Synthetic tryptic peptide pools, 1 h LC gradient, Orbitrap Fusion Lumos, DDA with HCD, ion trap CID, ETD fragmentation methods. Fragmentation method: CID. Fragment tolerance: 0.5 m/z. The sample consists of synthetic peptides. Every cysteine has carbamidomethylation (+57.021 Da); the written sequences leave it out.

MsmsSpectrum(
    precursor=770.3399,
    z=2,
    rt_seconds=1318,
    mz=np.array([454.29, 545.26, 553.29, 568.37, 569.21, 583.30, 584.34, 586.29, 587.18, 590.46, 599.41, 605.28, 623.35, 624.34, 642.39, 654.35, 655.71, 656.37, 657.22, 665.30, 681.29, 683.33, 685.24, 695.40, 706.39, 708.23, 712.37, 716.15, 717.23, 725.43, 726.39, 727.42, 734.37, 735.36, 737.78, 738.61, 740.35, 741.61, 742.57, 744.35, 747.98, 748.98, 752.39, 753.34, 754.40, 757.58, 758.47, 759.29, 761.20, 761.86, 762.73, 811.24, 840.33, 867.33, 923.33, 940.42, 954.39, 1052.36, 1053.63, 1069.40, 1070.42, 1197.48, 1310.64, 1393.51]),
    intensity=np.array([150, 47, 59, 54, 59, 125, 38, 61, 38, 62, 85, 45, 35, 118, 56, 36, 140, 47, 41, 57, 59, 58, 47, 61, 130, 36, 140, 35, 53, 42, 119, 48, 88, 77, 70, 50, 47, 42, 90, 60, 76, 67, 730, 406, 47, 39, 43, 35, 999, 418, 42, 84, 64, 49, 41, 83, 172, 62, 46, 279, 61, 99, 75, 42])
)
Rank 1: QTLQDNQEECFK
Estimated confidence: 99%
Modifications: only the fixed ones
Calculated mass: 1538.6671 Da
Mass error: -1.2 ppm
Explained intensity: 44%
Backbone bonds with an ion: 9 of 11
Measured neutral mass: 1538.665 Da
Specificity: one end was not made by the enzyme
Order taken from the database: E9-F11
Annotation:
583.30,y4
712.37,y5
840.33,y6
954.39,y7
1069.40,y8
1197.48,y9
599.41,y9^2
1310.64,y10
655.71,y10^2
706.39,y11^2
586.29,b5
1393.51,b11
1052.36,y8-17
568.37,b5-18
569.21,b5-17
683.33,b6-17
940.42,b8-17
454.29,b4-17 or y3
761.20,prec-18^2
584.34,y4 13C
1070.42,y8 13C